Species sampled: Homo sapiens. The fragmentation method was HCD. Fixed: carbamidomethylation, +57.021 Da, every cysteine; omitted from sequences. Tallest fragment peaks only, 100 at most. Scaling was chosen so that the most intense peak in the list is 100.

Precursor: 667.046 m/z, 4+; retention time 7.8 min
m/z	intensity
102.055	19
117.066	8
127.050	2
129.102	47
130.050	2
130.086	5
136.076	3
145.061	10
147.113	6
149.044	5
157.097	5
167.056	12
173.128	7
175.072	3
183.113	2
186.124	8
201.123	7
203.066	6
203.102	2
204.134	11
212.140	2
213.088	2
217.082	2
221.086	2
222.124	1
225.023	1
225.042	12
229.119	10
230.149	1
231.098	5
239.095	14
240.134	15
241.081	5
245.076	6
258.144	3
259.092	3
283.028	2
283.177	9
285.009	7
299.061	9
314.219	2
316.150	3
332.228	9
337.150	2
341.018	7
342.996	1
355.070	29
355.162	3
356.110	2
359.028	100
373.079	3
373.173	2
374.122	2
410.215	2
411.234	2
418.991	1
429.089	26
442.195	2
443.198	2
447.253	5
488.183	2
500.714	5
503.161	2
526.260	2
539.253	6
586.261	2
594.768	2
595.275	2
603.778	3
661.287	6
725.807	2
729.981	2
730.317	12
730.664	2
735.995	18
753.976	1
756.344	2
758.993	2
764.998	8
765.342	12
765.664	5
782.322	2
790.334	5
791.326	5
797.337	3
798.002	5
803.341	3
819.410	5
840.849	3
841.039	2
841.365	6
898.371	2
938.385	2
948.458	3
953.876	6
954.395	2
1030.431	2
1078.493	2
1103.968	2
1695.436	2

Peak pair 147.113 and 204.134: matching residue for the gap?
The residue matching the gap of 57.021 is glycine (G), residue mass 57.021.

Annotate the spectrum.
129.102 -> y1-18 | 102.055 -> imm E | 735.995 -> y19(3+) | 240.134 -> b3-18 | 730.317 -> b14(2+) | 204.134 -> y2 | 145.061 -> b2 | 283.177 -> int PGK | 332.228 -> y3 | 117.066 -> a2 | 186.124 -> y2-18 | 764.998 -> y20(3+) | 661.287 -> y11(2+) | 539.253 -> y9(2+) | 953.876 -> y16-17(2+) | 147.113 -> y1 | 819.410 -> y7 | 447.253 -> y4 | 790.334 -> y13(2+) | 130.086 -> y1-17 | 603.778 -> y10(2+) | 258.144 -> b3 | 948.458 -> y8 | 316.150 -> int SLD | 355.162 -> b4-18 | 840.849 -> y14(2+) | 803.341 -> y21(3+) | 595.275 -> y10-17(2+) | 725.807 -> y12(2+) | 898.371 -> y15(2+) | 127.050 -> b2-18 | 373.173 -> b4 | 410.215 -> y7(2+) | 526.260 -> int PGKQD | 841.039 -> y22(3+) | 314.219 -> y3-18 | 411.234 -> int PGKQ | 594.768 -> y10-18(2+) | 503.161 -> int EEDE | 442.195 -> b5-18 | 230.149 -> a3

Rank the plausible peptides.
GSLDSPGKQDTEEDEEEDEKDKGK
Confidence in the match: 99%
Next best: none

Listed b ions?
b2, b3, b4 and b14.

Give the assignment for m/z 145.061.
m/z 145.061 = b2; the first 2 residues (GS), charge 1+.

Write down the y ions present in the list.
y1, y2, y3, y4, y7, y8, y9, y10, y11, y12, y13, y14, y15, y19, y20, y21 and y22.